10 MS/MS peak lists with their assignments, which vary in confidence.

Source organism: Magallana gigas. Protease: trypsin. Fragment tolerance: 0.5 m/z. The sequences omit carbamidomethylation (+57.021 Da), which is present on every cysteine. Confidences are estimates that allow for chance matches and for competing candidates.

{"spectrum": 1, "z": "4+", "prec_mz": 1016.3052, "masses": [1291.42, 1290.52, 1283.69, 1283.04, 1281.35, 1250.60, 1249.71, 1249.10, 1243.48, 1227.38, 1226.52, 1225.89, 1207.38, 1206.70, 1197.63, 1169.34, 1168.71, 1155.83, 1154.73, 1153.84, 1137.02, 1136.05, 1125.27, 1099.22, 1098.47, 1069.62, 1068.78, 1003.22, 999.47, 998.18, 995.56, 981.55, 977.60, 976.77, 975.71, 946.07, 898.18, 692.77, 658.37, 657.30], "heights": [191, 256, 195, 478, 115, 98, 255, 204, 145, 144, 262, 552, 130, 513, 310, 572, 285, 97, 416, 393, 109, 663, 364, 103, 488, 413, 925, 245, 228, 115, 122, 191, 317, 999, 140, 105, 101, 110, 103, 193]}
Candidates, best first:
1. NTTQLVLTQAEIAVEGSGLLAPQTIDISSPIKPGDEVKK as its M+1 isotope [leaning]
Marked peaks: y18^2 976.77, y20^2 1068.78, y24^2 1225.89, y35^3 1206.70, y37^3 1283.04, y22^2 1153.84, y21^2 1125.27, y11 1197.63, y25^2 1290.52, y19-H2O^2 1003.22, b9 999.47, y36^3 1249.10, b6 657.30, b9-H2O 981.55, y9-H2O 995.56, y29^3 998.18, y25-H2O^2 1281.35, b6+i 658.37

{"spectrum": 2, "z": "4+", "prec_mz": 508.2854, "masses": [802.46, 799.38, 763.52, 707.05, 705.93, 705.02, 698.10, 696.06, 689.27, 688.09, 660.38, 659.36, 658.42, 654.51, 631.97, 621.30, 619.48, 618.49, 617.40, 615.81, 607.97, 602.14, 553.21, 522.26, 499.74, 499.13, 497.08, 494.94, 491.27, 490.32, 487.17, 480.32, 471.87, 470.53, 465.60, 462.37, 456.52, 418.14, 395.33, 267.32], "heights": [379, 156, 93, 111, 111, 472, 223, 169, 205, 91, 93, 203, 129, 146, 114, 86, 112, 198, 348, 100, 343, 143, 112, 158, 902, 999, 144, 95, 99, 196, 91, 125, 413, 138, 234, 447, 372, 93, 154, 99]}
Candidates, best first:
1. KETYVTALHGNPTLMLLK as its M+1 isotope [confident]
Marked peaks: y13^2 705.02, b13^3 471.87, y5 617.40, b11^2 607.97, b13-H2O^2 698.10, b4 or b9^2 522.26, y12^2 654.51, y13^3 470.53, b13^2 707.05, b14^2 763.52, b5 621.30

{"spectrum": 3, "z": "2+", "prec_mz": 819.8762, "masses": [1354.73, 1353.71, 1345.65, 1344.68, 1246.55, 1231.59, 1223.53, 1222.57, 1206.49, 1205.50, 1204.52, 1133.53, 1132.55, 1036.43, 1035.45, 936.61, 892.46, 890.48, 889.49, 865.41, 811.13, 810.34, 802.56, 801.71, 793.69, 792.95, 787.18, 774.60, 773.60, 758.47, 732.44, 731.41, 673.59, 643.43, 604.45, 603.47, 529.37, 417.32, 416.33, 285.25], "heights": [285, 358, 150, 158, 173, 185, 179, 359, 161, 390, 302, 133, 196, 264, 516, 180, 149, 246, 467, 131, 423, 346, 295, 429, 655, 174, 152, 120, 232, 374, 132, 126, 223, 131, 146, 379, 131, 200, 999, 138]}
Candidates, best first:
1. EYVNGWMDNLPSGR as its M+1 isotope [confident]
Marked peaks: y4 416.33, y8 889.49, b10-NH3 1205.50, y7 758.47, b10 1222.57, precursor-H2O^2 810.34, b10-H2O 1204.52, y8+i 890.48, y12^2 673.59, y4+i 417.32, y10 1132.55, b10+i 1223.53, y11 1246.55, b10-NH3+i 1206.49, y12 1345.65, y10+i 1133.53, b6-NH3 732.44, y5 529.37, y6 643.43, b6-H2O 731.41

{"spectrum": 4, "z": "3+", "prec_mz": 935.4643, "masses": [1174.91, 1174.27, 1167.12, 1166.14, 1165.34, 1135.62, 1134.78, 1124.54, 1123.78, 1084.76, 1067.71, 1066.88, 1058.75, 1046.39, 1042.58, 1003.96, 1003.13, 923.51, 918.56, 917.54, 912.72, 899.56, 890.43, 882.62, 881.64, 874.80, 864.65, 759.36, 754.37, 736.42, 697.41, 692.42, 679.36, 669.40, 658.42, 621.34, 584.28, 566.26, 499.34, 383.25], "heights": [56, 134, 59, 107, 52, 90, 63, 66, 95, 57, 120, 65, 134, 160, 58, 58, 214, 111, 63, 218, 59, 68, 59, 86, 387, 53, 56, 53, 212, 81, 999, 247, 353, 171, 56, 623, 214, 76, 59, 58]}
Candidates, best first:
1. VLMLTLQNEPPNLDTNAEDKEQYK as its M+1 isotope [leaning]
2. VLMLTLQNEPPN(+0.98)LDTNAEDKEQYK [doubtful]
The 1 Da shift has two readings: isotope or deamidation.
Marked peaks, assuming the first: y15^2 881.64, y17^2 1003.13, y17^3 669.40, y20^2 1174.27, y19^2 1123.78, y18^2 1066.88, b9 1042.58, y22^3 864.65

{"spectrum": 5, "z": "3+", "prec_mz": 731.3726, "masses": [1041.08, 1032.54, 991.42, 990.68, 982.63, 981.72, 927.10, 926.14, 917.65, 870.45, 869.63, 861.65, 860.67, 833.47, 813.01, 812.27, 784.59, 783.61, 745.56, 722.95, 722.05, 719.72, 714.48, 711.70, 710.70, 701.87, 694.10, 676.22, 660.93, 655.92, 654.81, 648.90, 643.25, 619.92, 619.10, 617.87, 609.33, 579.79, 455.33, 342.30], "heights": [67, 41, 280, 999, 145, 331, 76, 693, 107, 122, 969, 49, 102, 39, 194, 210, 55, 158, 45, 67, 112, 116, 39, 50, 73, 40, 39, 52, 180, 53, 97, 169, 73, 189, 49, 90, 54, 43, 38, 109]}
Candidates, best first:
1. IVEINGTNIGN(+0.98)ENHQQVVGR [doubtful]
2. IVEINGTNIGNEN(+0.98)HQQVVGR [doubtful]
3. IVEINGTNIGNENHQ(+0.98)QVVGR [doubtful]
4. IVEINGTNIGNENHQQ(+0.98)VVGR [doubtful]
The doubt is over which residue is modified.
Marked peaks, assuming the first: y18^2 990.68, y16^2 869.63, y17^2 926.14, y15^2 812.27, y11^2 619.92, y18^3 660.93, b3 342.30, y16-H2O^2 860.67, y17^3 617.87, b6-NH3 609.33, b4 455.33

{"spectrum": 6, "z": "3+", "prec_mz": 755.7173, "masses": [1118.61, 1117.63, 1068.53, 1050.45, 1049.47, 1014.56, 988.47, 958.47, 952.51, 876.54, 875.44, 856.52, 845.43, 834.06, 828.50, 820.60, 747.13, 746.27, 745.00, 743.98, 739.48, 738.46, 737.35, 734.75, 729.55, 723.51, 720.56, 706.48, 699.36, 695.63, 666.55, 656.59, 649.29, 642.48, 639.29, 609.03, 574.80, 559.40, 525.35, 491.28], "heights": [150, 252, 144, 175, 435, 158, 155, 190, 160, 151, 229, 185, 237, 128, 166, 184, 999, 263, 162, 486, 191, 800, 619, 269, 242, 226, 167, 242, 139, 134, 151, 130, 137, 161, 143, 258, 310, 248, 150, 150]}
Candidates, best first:
1. KLVNEAGYLEVN(+0.98)NDTLQSTR [tentative]
2. KLVNEAGYLEVNN(+0.98)DTLQSTR [doubtful]
The doubt is over which residue is modified.
Marked peaks, assuming the first: y9 1049.47, y10^2 574.80, b11^2 609.03, b10 1117.63, b10^2 559.40, b8 875.44, b13^2 723.51, y7 820.60, y9+i 1050.45, b9 988.47, b8+i 876.54, b12^2 666.55, y4 491.28, y9^2 525.35, b10+i 1118.61, y11^2 639.29

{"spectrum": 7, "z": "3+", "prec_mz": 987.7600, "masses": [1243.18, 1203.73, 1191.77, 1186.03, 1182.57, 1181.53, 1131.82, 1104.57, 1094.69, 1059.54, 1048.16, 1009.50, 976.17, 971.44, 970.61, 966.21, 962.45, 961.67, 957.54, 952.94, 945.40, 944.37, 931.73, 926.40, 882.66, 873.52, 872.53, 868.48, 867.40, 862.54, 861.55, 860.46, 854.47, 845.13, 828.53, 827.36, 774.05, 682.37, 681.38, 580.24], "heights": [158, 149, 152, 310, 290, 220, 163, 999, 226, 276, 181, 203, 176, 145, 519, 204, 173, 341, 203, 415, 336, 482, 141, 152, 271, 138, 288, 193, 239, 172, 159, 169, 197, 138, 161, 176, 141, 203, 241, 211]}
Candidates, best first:
1. EQWDSQAVN(+0.98)DLQDSYGQEWTYNQR [tentative]
2. EQWDSQAVNDLQ(+0.98)DSYGQEWTYNQR [doubtful]
3. EQWDSQAVNDLQDSYGQ(+0.98)EWTYNQR [doubtful]
4. EQWDSQAVNDLQDSYGQEWTYNQR as its M+1 isotope [doubtful]
Marked peaks, assuming the first: b8 944.37, b8+i 945.40, b20-H2O^2 1182.57, y5 681.38, y6 867.40, y18^2 1094.69, y9 1181.53, y4 580.24, y16^2 1009.50, b18^2 1048.16, b7-H2O 827.36, b20^2 1191.77, b8-H2O 926.40, y12^2 774.05

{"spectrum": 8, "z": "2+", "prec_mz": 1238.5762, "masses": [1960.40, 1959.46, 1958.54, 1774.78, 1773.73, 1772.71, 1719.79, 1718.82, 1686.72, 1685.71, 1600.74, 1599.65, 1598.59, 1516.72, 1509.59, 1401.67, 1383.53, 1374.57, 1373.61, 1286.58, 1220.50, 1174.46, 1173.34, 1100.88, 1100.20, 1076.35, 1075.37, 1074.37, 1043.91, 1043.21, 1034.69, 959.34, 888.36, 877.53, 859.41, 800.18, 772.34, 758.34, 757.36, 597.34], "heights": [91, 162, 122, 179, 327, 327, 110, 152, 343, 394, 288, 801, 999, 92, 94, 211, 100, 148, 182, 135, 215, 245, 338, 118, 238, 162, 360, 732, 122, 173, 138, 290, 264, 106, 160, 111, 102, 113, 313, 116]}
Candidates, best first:
1. IYIQGGASSPQSLVDAMCSYAEK as its M+1 isotope [fairly confident]
Marked peaks: y14 1598.59, y14+i 1599.65, y9 1074.37, y15 1685.71, y9+i 1075.37, y15+i 1686.72, y10 1173.34, y16+i 1773.73, y16 1772.71, y6 757.36, y8 959.34, y7 888.36, y10+i 1174.46, y21^2 1100.20, b14 1401.67, y12 1373.61, b9-H2O 859.41, b17 1718.82, y12+i 1374.57, y11 1286.58, y20^2 1043.91, y5 597.34, y6+i 758.34, b17+i 1719.79, b9 877.53, b8-H2O 772.34, b15 1516.72

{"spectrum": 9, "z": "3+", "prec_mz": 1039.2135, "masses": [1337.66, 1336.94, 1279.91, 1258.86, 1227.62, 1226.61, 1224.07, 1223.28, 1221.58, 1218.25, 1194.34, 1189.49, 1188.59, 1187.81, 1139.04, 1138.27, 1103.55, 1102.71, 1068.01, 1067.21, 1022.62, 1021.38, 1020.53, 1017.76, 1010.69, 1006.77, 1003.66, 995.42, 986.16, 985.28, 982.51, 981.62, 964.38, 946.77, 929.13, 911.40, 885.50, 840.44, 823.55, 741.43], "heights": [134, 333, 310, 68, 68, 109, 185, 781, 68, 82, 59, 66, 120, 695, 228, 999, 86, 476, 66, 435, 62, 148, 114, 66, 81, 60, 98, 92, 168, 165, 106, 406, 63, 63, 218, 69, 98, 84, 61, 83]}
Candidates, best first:
1. LSEINLAVAAYISDTVIDGVIETLTDNHK as its M+1 isotope [fairly confident]
Marked peaks: y21^2 1138.27, y23^2 1223.28, y22^2 1187.81, y20^2 1102.71, y19^2 1067.21, y25^2 1336.94, y24^2 1279.91, y17^2 929.13, y18^2 985.28, y11 1226.61, y16^2 885.50, b8 840.44, b7 741.43, b9 911.40, y11+i 1227.62, b12 1258.86, b8-NH3 823.55

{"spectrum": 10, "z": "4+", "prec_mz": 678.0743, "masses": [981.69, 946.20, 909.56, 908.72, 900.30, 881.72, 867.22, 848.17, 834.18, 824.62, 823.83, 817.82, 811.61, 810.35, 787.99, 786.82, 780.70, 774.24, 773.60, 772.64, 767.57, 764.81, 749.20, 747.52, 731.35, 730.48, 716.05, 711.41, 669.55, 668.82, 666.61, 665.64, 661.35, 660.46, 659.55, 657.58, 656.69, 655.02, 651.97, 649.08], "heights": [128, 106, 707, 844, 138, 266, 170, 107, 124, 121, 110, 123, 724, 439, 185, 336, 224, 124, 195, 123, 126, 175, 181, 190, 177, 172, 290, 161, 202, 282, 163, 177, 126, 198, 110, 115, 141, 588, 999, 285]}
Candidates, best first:
1. YNLWGIAEDSEEYNELIKPCHK as its M+1 isotope [leaning]
Marked peaks: y16^3 655.02, y11^2 716.05, y14^2 881.72, y12^2 780.70, b6 747.52, y16^2 981.69, y13^2 823.83, y15^2 946.20